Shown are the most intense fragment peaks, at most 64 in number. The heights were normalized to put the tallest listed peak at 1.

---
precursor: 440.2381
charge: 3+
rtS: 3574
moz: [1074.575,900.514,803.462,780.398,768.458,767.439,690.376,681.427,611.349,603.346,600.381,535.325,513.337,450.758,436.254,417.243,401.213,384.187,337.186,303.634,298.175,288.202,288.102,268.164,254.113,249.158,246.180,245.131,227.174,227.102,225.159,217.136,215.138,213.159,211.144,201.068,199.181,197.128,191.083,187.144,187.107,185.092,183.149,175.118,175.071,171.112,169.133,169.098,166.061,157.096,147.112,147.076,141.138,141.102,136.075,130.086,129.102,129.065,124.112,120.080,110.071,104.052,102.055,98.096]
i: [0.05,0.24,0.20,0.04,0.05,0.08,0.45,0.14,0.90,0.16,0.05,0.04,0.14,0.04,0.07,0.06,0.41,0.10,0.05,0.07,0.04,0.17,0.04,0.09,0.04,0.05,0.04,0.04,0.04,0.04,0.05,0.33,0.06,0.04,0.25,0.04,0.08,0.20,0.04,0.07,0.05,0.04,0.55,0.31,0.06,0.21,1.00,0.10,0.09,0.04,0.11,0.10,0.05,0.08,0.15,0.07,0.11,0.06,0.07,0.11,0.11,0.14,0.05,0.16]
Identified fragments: 175.118 -> y1 | 288.202 -> y2 | 417.243 -> y3 | 603.346 -> y4 | 690.376 -> y5 | 803.462 -> y6 | 900.514 -> y7 | 450.758 -> y7^2 | 1074.575 -> y9 | 245.131 -> b2 | 217.136 -> a2 | 298.175 -> internal-SPL | 102.055 -> imm. E | 104.052 -> imm. M
Sequence: IMSSPLSK[+58.0055]ELR - medium
Observed mass: 1317.692 Da

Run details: Species listed for the study: Caenorhabditis elegans and Homo sapiens. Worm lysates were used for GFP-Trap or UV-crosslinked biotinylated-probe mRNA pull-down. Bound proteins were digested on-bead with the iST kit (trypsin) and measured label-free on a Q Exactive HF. Protein cleavage by trypsin. Recorded with HCD fragmentation (instrument: Q Exactive HF).